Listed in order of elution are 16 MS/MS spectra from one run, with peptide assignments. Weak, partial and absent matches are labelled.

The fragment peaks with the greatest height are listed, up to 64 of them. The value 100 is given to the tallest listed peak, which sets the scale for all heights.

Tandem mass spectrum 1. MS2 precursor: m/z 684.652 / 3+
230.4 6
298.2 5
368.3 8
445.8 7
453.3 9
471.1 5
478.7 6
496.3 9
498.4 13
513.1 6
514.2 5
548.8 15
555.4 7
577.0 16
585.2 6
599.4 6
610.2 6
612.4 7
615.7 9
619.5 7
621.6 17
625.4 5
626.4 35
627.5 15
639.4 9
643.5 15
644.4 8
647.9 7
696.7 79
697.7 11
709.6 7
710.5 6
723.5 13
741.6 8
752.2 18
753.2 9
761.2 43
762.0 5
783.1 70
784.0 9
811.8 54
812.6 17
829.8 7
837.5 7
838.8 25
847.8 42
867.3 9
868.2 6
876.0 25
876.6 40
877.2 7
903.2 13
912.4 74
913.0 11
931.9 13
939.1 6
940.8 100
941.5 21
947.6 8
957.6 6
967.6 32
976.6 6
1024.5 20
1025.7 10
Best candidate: TAEETEPAAKPE(cam)DQPPER
Estimated confidence: 40%
Other contenders: TAEETEPAAKPED(cam)QPPER (prob. 20%); TAEETEPAAK(cam)PEDQPPER (prob. 10%); something else (prob. 30%)
Explained peaks under the best match:
| m/z | ion |
|---|---|
| 498.4 | y4 |
| 626.4 | y5 |
| 1024.5 | y8 |
| 577.0 | y9^2 |
| 612.4 | y10^2 |
| 696.7 | y12^2 |
| 761.2 | y13^2 |
| 811.8 | y14^2 |
| 876.0 | y15^2 |
| 940.8 | y16^2 |
| 752.2 | y13-H2O^2 |
| 643.5 | b6-H2O |
| 627.5 | y5 iso1 |
| 644.4 | b6-H2O iso1 |
| 1025.7 | y8 iso1 |

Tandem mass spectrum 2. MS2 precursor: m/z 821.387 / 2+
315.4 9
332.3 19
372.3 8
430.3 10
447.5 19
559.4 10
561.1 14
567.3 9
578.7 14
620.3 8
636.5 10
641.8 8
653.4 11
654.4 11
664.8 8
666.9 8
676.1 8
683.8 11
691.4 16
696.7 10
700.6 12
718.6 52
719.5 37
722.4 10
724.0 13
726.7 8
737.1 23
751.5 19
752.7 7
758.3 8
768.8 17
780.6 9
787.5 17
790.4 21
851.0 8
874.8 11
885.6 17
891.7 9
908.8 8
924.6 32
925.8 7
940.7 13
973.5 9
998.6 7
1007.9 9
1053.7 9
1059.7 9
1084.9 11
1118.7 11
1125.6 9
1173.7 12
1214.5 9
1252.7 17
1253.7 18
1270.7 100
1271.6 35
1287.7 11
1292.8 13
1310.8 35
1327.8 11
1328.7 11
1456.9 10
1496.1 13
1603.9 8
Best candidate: KGE(cam)PGPEGDTGLDGQK
Estimated confidence: 25%
Other contenders: K(cam)GEPGPEGDTGLDGQK (prob. 25%); (cam)-KGEPGPEGDTGLDGQK (prob. 20%); something else (prob. 30%)
Explained peaks under the best match:
| m/z | ion |
|---|---|
| 332.3 | y3 |
| 447.5 | y4 |
| 718.6 | y7 |
| 1173.7 | y12 |
| 1270.7 | y13 |
| 1456.9 | y14 |
| 372.3 | b3 |
| 924.6 | b9 |
| 1310.8 | b13 |
| 315.4 | y3-NH3 |
| 430.3 | y4-NH3 |
| 700.6 | y7-H2O |
| 1252.7 | y13-H2O |
| 1253.7 | y13-NH3 |
| 1292.8 | b13-H2O |
| 1271.6 | y13 iso1 |

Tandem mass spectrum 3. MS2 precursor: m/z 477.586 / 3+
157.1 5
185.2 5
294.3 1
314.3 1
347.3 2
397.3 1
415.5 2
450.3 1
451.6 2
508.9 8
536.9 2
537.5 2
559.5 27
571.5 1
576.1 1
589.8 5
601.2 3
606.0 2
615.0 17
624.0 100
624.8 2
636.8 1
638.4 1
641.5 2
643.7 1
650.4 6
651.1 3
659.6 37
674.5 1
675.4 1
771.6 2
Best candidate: LAETVSRPS(fo)DTVK
Estimated confidence: 75%
Other contenders: LAETVS(fo)RPSDTVK (prob. 5%); LAETVSRPSDT(fo)VK (prob. 5%); something else (prob. 15%)
Explained peaks under the best match:
| m/z | ion |
|---|---|
| 347.3 | y3 |
| 508.9 | y9^2 |
| 559.5 | y10^2 |
| 624.0 | y11^2 |
| 659.6 | y12^2 |
| 185.2 | b2 |
| 601.2 | b6 |
| 615.0 | y11-H2O^2 |
| 650.4 | y12-H2O^2 |
| 157.1 | a2 |

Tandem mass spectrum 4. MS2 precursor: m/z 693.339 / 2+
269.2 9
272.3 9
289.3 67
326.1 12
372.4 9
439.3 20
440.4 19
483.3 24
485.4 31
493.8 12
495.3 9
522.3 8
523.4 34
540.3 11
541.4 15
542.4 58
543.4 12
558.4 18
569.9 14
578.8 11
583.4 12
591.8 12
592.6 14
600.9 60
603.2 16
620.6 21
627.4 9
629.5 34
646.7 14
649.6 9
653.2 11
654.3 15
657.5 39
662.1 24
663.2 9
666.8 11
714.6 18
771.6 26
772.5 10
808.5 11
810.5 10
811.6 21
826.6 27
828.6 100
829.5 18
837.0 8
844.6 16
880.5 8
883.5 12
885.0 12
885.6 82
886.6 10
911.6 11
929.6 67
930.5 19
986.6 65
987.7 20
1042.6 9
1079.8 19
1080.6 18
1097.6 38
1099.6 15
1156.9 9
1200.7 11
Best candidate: (cam)-GATGLTGNDGPVGGR
Estimated confidence: 50%
Other contenders: something else (prob. 50%)
Explained peaks:
| m/z | ion |
|---|---|
| 289.3 | y3 |
| 485.4 | y5 |
| 542.4 | y6 |
| 657.5 | y7 |
| 771.6 | y8 |
| 828.6 | y9 |
| 929.6 | y10 |
| 1042.6 | y11 |
| 1099.6 | y12 |
| 1200.7 | y13 |
| 600.9 | y13^2 |
| 558.4 | b6 |
| 844.6 | b9 |
| 1097.6 | b12 |
| 272.3 | y3-NH3 |
| 810.5 | y9-H2O |
| 911.6 | y10-H2O |
| 269.2 | b3-H2O |
| 439.3 | b5-H2O |
| 540.3 | b6-H2O |
| 826.6 | b9-H2O |
| 883.5 | b10-H2O |
| 543.4 | y6 iso1 |
| 772.5 | y8 iso1 |
| 829.5 | y9 iso1 |
| 930.5 | y10 iso1 |

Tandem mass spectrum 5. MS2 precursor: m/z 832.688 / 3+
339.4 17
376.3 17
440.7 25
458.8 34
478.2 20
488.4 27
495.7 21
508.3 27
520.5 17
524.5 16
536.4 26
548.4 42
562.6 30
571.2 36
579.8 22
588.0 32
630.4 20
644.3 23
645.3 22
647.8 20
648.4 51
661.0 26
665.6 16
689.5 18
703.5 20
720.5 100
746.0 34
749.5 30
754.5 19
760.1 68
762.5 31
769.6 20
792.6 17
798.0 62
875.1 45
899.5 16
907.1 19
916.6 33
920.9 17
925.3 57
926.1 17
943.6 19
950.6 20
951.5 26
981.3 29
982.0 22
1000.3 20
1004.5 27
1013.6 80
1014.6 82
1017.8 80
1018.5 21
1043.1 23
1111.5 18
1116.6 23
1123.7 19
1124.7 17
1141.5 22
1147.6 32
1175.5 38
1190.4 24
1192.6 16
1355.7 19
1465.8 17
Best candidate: SDPYGQTGGSGNAYQNAYQ(deam)SSGASK
Estimated confidence: 85%
Other contenders: SDPYGQTGGSGNAYQN(deam)AYQSSGASK (prob. 10%)
Explained peaks under the best match:
| m/z | ion |
|---|---|
| 536.4 | y6 |
| 665.6 | y7 |
| 899.5 | y9 |
| 1013.6 | y10 |
| 1141.5 | y11 |
| 925.3 | y19^2 |
| 1017.8 | y21^2 |
| 1147.6 | y23^2 |
| 520.5 | b5 |
| 648.4 | b6 |
| 749.5 | b7 |
| 950.6 | b10 |
| 1192.6 | b13 |
| 1355.7 | b14 |
| 916.6 | b18^2 |
| 981.3 | b19^2 |
| 1175.5 | b24^2 |
| 630.4 | b6-H2O |
| 588.0 | b13-H2O^2 |

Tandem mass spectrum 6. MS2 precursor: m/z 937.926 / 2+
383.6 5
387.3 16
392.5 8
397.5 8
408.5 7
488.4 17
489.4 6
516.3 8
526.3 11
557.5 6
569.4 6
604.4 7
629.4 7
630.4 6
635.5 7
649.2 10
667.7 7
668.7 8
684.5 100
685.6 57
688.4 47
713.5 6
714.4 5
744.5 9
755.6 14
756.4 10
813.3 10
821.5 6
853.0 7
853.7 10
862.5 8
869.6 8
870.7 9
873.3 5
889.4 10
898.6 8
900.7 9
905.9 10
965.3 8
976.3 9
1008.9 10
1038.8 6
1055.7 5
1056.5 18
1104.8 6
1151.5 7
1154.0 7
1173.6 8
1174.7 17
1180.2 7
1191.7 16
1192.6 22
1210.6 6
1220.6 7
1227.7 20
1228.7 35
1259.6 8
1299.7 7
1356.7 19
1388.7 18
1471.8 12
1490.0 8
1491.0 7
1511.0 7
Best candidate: AYVEGGAGDGENAPVTPS(fo)R
Estimated confidence: 35%
Other contenders: something else (prob. 65%)
Explained peaks:
| m/z | ion |
|---|---|
| 387.3 | y3 |
| 488.4 | y4 |
| 684.5 | y6 |
| 755.6 | y7 |
| 869.6 | y8 |
| 1055.7 | y10 |
| 1227.7 | y12 |
| 1191.7 | b13 |
| 569.4 | y5-H2O |
| 1210.6 | y12-NH3 |
| 688.4 | b8-NH3 |
| 1173.6 | b13-H2O |
| 1174.7 | b13-NH3 |
| 1471.8 | b16-NH3 |
| 489.4 | y4 iso1 |
| 685.6 | y6 iso1 |

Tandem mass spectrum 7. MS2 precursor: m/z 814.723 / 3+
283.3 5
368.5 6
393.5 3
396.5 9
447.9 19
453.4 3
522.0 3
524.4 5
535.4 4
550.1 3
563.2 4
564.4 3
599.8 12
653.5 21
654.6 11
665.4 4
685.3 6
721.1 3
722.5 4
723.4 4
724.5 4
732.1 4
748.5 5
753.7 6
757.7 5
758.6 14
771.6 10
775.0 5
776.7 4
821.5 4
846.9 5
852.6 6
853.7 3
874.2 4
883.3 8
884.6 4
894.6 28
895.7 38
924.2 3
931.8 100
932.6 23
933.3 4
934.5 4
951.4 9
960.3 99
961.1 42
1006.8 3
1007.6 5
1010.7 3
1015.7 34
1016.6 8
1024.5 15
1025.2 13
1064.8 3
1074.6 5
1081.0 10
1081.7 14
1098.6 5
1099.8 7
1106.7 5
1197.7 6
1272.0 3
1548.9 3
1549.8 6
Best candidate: GPQIQGPP(ox)GPQGDVGFP(ox)GAP(ox)GHNGR
Estimated confidence: 35%
Other contenders: something else (prob. 65%)
Explained peaks:
| m/z | ion |
|---|---|
| 653.5 | y6 |
| 724.5 | y7 |
| 894.6 | y9 |
| 447.9 | y9^2 |
| 1098.6 | y11 |
| 550.1 | y11^2 |
| 1197.7 | y12 |
| 883.3 | y18^2 |
| 931.8 | y19^2 |
| 960.3 | y20^2 |
| 283.3 | b3 |
| 396.5 | b4 |
| 524.4 | b5 |
| 1548.9 | b16 |
| 775.0 | b16^2 |
| 895.7 | b19^2 |
| 1081.7 | y11-NH3 |
| 654.6 | y6 iso1 |

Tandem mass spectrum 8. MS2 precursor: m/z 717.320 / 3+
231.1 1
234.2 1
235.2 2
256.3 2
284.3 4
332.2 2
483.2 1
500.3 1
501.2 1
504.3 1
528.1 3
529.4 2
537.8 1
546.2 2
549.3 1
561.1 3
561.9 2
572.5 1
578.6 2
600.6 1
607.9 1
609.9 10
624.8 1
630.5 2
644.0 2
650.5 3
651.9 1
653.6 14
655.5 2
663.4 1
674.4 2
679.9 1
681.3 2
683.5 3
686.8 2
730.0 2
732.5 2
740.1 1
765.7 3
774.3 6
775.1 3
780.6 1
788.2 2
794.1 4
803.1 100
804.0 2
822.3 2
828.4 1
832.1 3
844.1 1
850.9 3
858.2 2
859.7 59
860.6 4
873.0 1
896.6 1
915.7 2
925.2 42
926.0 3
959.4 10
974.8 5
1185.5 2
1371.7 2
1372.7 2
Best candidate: DSVMLGEISPHHDYYD(cam)SK
Estimated confidence: 40%
Other contenders: DSVMLGEISPH(cam)HDYYDSK (prob. 10%); DSVMLGEISPHH(cam)DYYDSK (prob. 10%); DSVMLGEISPHHD(cam)YYDSK (prob. 10%); something else (prob. 30%)
Explained peaks under the best match:
| m/z | ion |
|---|---|
| 561.1 | y8^2 |
| 609.9 | y9^2 |
| 653.6 | y10^2 |
| 774.3 | y12^2 |
| 803.1 | y13^2 |
| 859.7 | y14^2 |
| 925.2 | y15^2 |
| 974.8 | y16^2 |
| 546.2 | b5 |
| 959.4 | b16^2 |
| 284.3 | b3-H2O |

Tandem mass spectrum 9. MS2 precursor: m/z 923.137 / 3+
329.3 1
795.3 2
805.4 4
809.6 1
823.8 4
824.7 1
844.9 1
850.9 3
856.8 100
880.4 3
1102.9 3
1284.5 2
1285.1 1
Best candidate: no peptide assigned

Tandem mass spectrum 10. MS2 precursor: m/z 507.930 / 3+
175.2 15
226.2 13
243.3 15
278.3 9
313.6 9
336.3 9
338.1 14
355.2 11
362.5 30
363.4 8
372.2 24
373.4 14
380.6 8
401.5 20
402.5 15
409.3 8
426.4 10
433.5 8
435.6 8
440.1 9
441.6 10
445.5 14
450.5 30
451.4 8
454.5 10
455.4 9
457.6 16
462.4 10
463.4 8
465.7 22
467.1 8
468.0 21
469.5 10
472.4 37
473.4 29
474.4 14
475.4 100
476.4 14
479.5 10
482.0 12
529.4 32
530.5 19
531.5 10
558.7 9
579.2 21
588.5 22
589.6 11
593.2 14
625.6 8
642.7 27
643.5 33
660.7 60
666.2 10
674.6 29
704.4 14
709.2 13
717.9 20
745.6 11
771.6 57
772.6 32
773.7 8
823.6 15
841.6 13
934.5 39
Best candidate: no confident match

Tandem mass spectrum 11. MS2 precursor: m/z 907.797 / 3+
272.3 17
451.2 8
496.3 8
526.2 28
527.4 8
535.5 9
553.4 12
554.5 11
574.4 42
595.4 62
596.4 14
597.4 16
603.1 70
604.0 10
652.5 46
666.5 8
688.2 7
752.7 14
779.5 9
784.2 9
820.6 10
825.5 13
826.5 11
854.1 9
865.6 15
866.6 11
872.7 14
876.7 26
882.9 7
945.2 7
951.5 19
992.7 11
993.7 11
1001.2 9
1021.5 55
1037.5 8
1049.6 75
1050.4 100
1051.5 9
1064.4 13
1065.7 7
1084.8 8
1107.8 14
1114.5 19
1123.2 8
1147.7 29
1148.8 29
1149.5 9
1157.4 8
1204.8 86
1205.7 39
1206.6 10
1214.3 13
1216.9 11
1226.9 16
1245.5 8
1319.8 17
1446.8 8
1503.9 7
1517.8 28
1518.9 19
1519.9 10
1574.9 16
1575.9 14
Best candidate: not identified

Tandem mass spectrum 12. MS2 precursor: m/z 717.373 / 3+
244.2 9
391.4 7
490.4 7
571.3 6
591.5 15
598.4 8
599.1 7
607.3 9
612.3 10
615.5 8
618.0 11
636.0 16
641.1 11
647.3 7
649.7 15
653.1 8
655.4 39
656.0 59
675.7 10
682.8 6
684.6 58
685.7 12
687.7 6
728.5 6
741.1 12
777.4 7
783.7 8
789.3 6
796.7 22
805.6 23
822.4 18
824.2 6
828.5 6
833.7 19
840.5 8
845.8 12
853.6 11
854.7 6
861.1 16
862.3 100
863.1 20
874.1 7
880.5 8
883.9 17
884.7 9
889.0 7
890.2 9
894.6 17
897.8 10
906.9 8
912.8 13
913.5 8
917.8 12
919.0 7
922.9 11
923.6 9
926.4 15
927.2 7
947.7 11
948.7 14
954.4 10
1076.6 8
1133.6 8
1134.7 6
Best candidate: ADLKLE(cam)LPHENELTVSER
Estimated confidence: 20%
Other contenders: (cam)-ADLKLELPHENELTVSER (prob. 20%); AD(cam)LKLELPHENELTVSER (prob. 15%); ADLKLELPH(cam)ENELTVSER (prob. 5%); something else (prob. 40%)
Explained peaks under the best match:
| m/z | ion |
|---|---|
| 391.4 | y3 |
| 490.4 | y4 |
| 591.5 | y5 |
| 833.7 | y7 |
| 947.7 | y8 |
| 1076.6 | y9 |
| 607.3 | y10^2 |
| 656.0 | y11^2 |
| 805.6 | y13^2 |
| 862.3 | y14^2 |
| 926.4 | y15^2 |
| 618.0 | y15^3 |
| 840.5 | b7 |
| 880.5 | b15^2 |
| 796.7 | y13-H2O^2 |

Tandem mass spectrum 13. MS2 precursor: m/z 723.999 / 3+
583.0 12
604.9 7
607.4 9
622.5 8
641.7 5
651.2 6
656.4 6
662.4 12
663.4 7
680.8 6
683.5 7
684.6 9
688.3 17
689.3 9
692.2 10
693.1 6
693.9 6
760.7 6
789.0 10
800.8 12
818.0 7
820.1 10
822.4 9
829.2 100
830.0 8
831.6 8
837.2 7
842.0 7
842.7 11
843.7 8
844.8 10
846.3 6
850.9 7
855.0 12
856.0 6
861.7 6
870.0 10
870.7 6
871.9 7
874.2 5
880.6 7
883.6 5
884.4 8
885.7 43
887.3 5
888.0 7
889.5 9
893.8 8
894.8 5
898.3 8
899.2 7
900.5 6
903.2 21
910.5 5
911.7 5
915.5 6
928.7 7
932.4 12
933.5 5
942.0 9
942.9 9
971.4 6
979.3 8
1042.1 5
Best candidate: SSLLLGEAEH(cam)SFGYC(cam)ETGR
Estimated confidence: 20%
Other contenders: SSLLLGEAE(cam)HSFGYC(cam)ETGR (prob. 15%); SSLLLGE(cam)AEHSFGYC(cam)ETGR (prob. 15%); something else (prob. 50%)
Explained peaks under the best match:
| m/z | ion |
|---|---|
| 829.2 | y14^2 |
| 885.7 | y15^2 |
| 942.0 | y16^2 |
| 855.0 | b15^2 |

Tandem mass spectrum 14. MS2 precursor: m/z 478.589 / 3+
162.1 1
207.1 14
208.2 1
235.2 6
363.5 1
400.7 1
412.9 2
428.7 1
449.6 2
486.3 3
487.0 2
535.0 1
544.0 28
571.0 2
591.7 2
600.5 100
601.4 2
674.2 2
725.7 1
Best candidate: SFIDFVH(cam)LKDR
Estimated confidence: 35%
Other contenders: SFIDFVHLKD(cam)R (prob. 25%); SFIDFVHLK(cam)DR (prob. 15%); something else (prob. 25%)
Explained peaks under the best match:
| m/z | ion |
|---|---|
| 486.3 | y7^2 |
| 544.0 | y8^2 |
| 600.5 | y9^2 |
| 235.2 | b2 |
| 207.1 | a2 |

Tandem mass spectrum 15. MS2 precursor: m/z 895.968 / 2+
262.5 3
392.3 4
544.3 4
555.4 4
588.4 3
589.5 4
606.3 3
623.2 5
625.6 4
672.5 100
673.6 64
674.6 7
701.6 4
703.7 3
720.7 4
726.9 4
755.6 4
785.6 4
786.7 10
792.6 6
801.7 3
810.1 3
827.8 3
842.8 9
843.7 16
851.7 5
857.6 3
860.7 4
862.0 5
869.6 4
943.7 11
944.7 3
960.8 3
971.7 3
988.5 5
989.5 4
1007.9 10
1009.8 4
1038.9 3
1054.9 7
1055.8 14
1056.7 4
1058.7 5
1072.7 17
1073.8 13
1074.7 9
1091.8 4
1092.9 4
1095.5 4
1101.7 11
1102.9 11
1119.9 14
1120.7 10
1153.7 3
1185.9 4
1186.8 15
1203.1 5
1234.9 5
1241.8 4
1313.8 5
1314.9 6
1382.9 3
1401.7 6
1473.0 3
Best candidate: ATFASQIT(fo)TGIPIAESR
Estimated confidence: 60%
Other contenders: ATFASQITT(fo)GIPIAESR (prob. 25%)
Explained peaks under the best match:
| m/z | ion |
|---|---|
| 672.5 | y6 |
| 785.6 | y7 |
| 943.7 | y9 |
| 1072.7 | y10 |
| 1185.9 | y11 |
| 1313.8 | y12 |
| 810.1 | y15^2 |
| 860.7 | y16^2 |
| 606.3 | b6 |
| 1119.9 | b11 |
| 588.4 | b6-H2O |
| 589.5 | b6-NH3 |
| 701.6 | b7-H2O |
| 988.5 | b10-H2O |
| 1101.7 | b11-H2O |
| 944.7 | y9 iso1 |
| 1073.8 | y10 iso1 |
| 1120.7 | b11 iso1 |

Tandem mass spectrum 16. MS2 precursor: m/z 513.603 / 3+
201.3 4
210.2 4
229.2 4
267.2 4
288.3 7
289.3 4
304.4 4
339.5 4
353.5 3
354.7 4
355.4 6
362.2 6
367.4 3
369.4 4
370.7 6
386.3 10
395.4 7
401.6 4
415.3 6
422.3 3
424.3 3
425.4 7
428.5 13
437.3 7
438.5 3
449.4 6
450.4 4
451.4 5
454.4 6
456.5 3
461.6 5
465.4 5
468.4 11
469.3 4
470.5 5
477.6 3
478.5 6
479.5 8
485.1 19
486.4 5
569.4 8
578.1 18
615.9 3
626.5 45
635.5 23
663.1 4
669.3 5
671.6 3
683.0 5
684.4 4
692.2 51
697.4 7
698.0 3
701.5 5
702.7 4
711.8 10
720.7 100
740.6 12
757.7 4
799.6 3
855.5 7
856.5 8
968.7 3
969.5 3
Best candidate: VGLS(fo)WLDSDLHLR
Estimated confidence: 90%
Explained peaks:
| m/z | ion |
|---|---|
| 288.3 | y2 |
| 425.4 | y3 |
| 740.6 | y6 |
| 855.5 | y7 |
| 428.5 | y7^2 |
| 968.7 | y8 |
| 485.1 | y8^2 |
| 578.1 | y9^2 |
| 692.2 | y11^2 |
| 720.7 | y12^2 |
| 684.4 | b6 |
| 799.6 | b7 |
| 626.5 | b11^2 |
| 711.8 | y12-H2O^2 |
| 367.4 | b4-H2O |
| 635.5 | y10^2 or y5-H2O |

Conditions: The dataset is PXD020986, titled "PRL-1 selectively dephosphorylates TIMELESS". In terms of species, the sample is from Drosophila melanogaster. Sample conditions: strain: S2; material: cells, immunoprecipitated gel band. Enzyme: trypsin. Spectra from LTQ Orbitrap Elite, fragmentation method CID. Fragment m/z values are accurate only to about 0.5.